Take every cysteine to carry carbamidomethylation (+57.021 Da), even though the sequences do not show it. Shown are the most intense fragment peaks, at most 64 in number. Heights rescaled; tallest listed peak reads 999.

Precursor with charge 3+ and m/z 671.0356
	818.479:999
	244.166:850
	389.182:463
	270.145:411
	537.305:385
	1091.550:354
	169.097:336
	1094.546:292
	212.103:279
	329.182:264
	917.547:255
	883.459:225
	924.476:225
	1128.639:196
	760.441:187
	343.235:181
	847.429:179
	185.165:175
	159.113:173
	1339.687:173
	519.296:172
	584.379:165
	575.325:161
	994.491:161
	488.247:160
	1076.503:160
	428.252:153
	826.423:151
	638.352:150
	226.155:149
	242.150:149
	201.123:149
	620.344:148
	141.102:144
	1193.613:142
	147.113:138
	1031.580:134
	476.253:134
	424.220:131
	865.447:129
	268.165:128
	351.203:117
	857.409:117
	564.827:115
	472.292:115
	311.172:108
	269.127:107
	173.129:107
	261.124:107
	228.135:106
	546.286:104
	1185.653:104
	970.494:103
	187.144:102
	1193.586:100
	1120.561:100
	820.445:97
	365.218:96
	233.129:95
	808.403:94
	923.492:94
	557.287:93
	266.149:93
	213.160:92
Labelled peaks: y_1 +K = 147.113; y_2 +P = 244.166; y_3 +V = 343.235; y_5 +LQ = 584.379; y_7 +FS = 818.479; y_8 +V = 917.547; y_9 +N = 1031.580; y_10 +P = 1128.639; y_10++ = 564.827; y_11 +G = 1185.653; b_2 +PA = 169.097; b_3 +T = 270.145; b_5 +PG = 424.220; b_6 +L = 537.305; b_7 +T = 638.352; b_9 +TS = 826.423; b_10 +G = 883.459; b_12 +PN = 1094.546; b_13 +V = 1193.613; y_2-H2O = 226.155; b_6-H2O = 519.296; b_7-H2O = 620.344; b_10-H2O = 865.447; a_2 = 141.102; a_3 = 242.150; int. SL-CO = 173.129; int. SL = 201.123; int. PN = 212.103; int. QV = 228.135; int. PGL = 268.165; int. GPN = 269.127; int. PNV = 311.172; int. SLQ = 329.182; int. SLQV = 428.252; int. FSLQ = 476.253
Suggested sequence: PATPGLTTSGPNVFSLQVPK, probability 0.99
Molecular formula: C91H147N23O28; Theoretical neutral mass: 2010.0786 Da; Bonds covered: 14 of 19; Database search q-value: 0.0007; Protein match: Uncharacterized protein (SMACR_00137, A0A8S8ZMI0); Protein positions: 315-334; Taxon: Sordaria macrospora; Observed mass: 2010.085 Da

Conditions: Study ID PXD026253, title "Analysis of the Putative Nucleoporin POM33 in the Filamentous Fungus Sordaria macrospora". The sample was prepared from Sordaria macrospora. Sample conditions: material: mycelium; medium: biomalt maize medium (BMM), liquid; time: 3 days growth; extract: anti-TagRFP-T pulldown, in-gel tryptic digest. Enzyme: trypsin. The instrument used was Q Exactive HF. The software merged each recognised isotope cluster into one peak at charge 1.